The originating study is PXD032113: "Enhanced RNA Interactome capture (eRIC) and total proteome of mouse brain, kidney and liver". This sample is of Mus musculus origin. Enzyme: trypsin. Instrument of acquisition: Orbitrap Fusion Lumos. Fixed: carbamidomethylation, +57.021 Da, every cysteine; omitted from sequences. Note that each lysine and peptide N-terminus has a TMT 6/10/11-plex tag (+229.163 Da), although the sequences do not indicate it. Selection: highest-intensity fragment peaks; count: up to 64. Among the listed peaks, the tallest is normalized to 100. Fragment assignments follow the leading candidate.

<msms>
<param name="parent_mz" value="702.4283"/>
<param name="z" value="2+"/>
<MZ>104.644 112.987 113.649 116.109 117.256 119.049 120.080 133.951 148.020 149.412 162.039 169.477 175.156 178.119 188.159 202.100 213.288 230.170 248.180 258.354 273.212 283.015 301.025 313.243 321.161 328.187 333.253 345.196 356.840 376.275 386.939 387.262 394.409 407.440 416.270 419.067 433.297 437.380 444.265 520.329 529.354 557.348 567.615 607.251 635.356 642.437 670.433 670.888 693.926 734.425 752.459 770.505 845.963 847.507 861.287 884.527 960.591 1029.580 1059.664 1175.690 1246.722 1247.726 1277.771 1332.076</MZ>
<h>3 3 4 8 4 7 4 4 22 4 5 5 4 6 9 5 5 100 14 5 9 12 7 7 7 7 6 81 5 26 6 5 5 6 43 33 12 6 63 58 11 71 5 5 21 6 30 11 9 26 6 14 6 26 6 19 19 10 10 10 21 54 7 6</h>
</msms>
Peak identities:
  376.275 y1
  433.297 y2
  520.329 y3
  635.356 y4
  734.425 y5
  847.507 y6
  960.591 y7
  1059.664 y8
  345.196 b1
  444.265 b2
  557.348 b3
  670.433 b4
  884.527 b6
  416.270 a2
  529.354 a3
  642.437 a4
  328.187 IVD internal
  230.170 whole tag
Assignment: DVIIVDSGK [high, 99%]
Modified residues: only the fixed ones
Formula: C57[13C]8H112N12[15N]2O19
Theoretical neutral mass: 1402.8437 Da
Precursor mass error: -1.2 ppm
Share of listed intensity explained: 61%
Backbone bonds with an ion: 8 of 8
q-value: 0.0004
Organism: Mus musculus
Measured neutral mass: 1402.842 Da
Residues the ladder does not order: none